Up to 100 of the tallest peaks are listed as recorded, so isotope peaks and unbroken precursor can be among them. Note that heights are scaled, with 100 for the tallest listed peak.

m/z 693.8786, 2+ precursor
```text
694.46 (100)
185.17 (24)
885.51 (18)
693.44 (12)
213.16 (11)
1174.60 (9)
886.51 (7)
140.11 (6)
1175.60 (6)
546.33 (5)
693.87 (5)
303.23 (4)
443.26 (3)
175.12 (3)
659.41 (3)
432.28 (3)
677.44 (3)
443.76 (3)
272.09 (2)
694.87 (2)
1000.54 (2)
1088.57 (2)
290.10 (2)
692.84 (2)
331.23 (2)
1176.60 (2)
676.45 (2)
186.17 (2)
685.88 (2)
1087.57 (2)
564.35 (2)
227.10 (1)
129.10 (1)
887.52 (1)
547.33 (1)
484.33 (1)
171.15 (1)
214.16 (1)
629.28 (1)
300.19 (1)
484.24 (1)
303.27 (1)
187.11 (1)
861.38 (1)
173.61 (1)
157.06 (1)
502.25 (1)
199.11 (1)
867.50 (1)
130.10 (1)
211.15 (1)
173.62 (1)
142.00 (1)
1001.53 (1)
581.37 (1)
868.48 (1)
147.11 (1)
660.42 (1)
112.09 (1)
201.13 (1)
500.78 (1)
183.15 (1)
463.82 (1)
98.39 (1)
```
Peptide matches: {"LVSSDPEINTK[Propionyl]K": 0.90}
Molecular formula: C60H103N15O22
Precursor error: +1.8 ppm
Backbone bonds with an ion: 9 of 11
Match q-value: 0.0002
Protein: Nuclear migration protein nudC (NUDC, Q9Y266)
Position in protein: 257-268
Taxon: Homo sapiens
Precursor neutral mass: 1385.743 Da
Residues whose order the peaks leave open: L1-V2, P6-E7
Assigned peaks: 129.10 [y1-H2O], 147.11 [y1], 185.17 [a2], 186.17 [a2 13C], 187.11 [VS internal], 199.11 [PE-CO internal], 213.16 [b2], 214.16 [b2 13C], 227.10 [PE internal], 272.09 [SSD-H2O internal], 290.10 [SSD internal], 300.19 [b3], 331.23 [y2], 432.28 [y3], 443.26 [y7++], 443.76 [y7++ 13C], 484.24 [b5-H2O], 500.78 [y8++], 502.25 [b5], 546.33 [y4], 547.33 [y4 13C], 659.41 [y5], 867.50 [y7-H2O], 868.48 [y7-NH3], 885.51 [y7], 886.51 [y7 13C], 887.52 [y7 13C2], 1000.54 [y8], 1087.57 [y9], 1088.57 [y9 13C], 1174.60 [y10], 1175.60 [y10 13C], 1176.60 [y10 13C2]

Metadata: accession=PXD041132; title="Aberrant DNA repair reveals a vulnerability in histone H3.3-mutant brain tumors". This one is from Homo sapiens. The enzyme used for digestion was trypsin. Recorded with HCD fragmentation (instrument: Q Exactive HF).